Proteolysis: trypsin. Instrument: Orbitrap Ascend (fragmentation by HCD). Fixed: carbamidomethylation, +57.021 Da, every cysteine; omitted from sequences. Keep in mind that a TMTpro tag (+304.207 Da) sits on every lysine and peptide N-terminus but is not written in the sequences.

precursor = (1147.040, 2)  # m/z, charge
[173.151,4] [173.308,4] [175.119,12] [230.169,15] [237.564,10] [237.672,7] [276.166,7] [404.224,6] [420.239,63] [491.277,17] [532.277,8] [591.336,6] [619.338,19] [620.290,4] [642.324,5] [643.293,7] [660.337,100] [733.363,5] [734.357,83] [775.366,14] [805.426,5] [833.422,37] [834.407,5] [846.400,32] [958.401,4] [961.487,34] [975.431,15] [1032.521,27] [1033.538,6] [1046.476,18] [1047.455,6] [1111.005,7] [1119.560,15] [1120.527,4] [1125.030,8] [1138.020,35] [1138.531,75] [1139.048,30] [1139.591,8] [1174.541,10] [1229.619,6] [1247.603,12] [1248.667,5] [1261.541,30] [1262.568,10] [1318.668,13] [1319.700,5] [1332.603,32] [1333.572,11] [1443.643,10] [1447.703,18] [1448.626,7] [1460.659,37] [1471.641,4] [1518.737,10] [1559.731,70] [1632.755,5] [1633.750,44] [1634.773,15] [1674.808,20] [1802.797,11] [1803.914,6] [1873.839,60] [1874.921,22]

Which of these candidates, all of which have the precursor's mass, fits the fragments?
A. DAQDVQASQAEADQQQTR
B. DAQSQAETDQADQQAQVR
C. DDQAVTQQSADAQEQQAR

A
The matched b and y ions number 28 for A, 6 for B and 7 for C.

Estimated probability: 99%
Peak identities: 175.119: y1, 276.166: y2, 404.224: y3, 532.277: y4, 660.337: y5, 775.366: y6, 846.400: y7, 975.431: y8, 1046.476: y9, 1174.541: y10, 1332.603: y12, 1460.659: y13, 1559.731: y14, 1802.797: y16, 1873.839: y17, 420.239: b1, 491.277: b2, 619.338: b3, 734.357: b4, 833.422: b5, 961.487: b6, 1032.521: b7, 1119.560: b8, 1247.603: b9, 1318.668: b10, 1447.703: b11, 1518.737: b12, 1633.750: b13, 642.324: y5-H2O, 958.401: y8-NH3, 1443.643: y13-NH3, 1229.619: b9-H2O, 591.336: a3, 1138.020: precursor-H2O 2+, 1138.531: precursor-NH3 2+